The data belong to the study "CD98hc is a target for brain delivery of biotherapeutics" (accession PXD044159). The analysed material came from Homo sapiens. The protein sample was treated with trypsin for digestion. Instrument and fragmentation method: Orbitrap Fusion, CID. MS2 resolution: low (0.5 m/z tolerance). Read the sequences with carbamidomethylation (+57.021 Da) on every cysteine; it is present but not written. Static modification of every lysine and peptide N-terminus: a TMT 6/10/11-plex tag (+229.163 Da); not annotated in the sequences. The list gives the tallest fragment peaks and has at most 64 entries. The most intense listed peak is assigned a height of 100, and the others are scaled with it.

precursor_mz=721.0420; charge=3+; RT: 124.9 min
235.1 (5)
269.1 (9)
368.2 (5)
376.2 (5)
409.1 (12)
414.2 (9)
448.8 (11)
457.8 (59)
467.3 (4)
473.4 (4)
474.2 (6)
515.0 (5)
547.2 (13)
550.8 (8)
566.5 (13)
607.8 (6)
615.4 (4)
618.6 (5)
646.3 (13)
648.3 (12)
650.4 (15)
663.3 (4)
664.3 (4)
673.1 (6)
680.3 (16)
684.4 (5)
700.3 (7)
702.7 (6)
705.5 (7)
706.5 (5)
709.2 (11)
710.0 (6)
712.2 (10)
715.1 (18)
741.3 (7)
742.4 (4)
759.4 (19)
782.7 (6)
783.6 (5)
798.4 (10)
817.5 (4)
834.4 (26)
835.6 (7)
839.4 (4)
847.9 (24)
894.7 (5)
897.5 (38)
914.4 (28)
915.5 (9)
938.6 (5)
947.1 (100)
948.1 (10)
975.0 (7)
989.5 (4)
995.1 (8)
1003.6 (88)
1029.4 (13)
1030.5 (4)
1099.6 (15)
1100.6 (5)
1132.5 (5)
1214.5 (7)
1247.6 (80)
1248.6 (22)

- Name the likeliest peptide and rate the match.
  AMDTWLNADPHNVVVLH (confidence 99%)

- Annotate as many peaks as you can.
  269.1 y2 | 368.2 y3 | 414.2 b2-H2O | 457.8 y8++ | 467.3 y4 | 547.2 b3 | 550.8 y10++ | 566.5 b8++ | 607.8 y11++ | 648.3 b4 | 663.3 y6-NH3 | 680.3 y6 | 715.1 parent-H2O+++ | 741.3 b11++ | 798.4 b12++ | 817.5 y7 | 834.4 b5 | 847.9 b13++ | 897.5 b14++ | 914.4 y8 | 915.5 y8 iso1 | 947.1 b15++ | 1003.6 b16++ | 1029.4 y9 | 1030.5 y9 iso1 | 1132.5 b8 | 1214.5 y11 | 1247.6 b9 | 1248.6 b9 iso1

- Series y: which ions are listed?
  y2, y3, y4, y6, y7, y8, y9, y10 and y11.

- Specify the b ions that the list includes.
  b3, b4, b5, b8, b9, b11, b12, b13, b14, b15 and b16.

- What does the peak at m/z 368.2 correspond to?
  m/z 368.2 is assigned as y3, that is, the last 3 residues (VLH), charge 1+.

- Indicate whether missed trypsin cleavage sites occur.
  No missed sites.